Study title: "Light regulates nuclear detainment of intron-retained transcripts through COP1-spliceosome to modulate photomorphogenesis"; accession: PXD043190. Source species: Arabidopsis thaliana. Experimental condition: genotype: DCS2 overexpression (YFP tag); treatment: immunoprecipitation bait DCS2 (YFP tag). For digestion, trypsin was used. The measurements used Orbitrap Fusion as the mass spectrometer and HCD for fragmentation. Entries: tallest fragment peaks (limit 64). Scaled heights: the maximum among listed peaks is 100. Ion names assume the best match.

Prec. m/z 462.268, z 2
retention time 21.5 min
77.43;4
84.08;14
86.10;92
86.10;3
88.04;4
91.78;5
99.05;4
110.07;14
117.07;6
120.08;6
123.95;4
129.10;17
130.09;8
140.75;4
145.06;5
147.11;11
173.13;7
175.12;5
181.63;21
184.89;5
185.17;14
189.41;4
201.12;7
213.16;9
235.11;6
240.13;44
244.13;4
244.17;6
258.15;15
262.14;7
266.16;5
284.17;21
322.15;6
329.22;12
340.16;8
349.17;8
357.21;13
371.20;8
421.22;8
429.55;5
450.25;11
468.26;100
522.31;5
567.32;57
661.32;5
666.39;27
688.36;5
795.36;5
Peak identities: y1 +K = 147.11 | y2 +H = 284.17 | y3 +S = 371.20 | y4 +P = 468.26 | y5 +V = 567.32 | y6 +V = 666.39 | b2 +GS = 145.06 | b3 +L = 258.15 | b4 +V = 357.21 | y1-H2O = 129.10 | y1-NH3 = 130.09 | y2-H2O = 266.16 | y4-H2O = 450.25 | b3-H2O = 240.13 | a2 = 117.07 | a4 = 329.22 | int(SL-CO) = 173.13 | int(LV-CO) = 185.17 | int(SL) = 201.12 | int(LV) = 213.16 | int(PSH) = 322.15 | int(VPSH) = 421.22 | imm K-NH3 = 84.08 | imm L/I = 86.10 | imm H = 110.07
Putative IDs:
#1 GSLVVPSHK 99%
Calculated monoisotopic mass: 922.5236 Da
Share of listed intensity explained: 80%
Bond coverage: 7 of 8
Protein match: Ferredoxin C 2, chloroplastic (FDC2, Q9C7Y4)
Residues: 52-60
Taxon: Arabidopsis thaliana
Observed mass: 922.521 Da